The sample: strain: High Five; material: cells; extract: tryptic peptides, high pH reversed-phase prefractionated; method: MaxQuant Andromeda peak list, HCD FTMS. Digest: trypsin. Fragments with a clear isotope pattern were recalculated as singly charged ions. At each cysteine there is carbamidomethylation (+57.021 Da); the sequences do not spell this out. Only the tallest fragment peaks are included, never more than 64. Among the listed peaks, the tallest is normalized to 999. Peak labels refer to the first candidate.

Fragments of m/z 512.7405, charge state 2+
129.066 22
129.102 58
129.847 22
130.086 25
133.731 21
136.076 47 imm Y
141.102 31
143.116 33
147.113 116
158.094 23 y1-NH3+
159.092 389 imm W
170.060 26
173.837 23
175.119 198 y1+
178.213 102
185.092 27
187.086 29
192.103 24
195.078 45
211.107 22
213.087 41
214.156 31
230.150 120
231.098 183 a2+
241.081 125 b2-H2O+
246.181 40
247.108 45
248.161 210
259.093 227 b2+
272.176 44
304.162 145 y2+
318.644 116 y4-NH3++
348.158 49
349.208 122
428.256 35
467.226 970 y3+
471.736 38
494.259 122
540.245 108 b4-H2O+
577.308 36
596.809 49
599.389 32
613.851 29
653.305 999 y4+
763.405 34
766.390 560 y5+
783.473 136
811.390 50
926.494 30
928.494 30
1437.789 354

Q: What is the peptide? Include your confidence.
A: EELWYER
Match confidence: 99%

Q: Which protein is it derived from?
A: Uncharacterized protein LOC113505133 isoform X1 (LOC113505133, A0A7E5WT63, Trichoplusia ni), residues 1286 to 1292.

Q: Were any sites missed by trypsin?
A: No site was missed.

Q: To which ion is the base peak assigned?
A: It is y4+ at m/z 653.305: the last 4 residues (WYER), charge 1+.

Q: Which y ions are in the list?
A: y1, y2, y3, y4 and y5.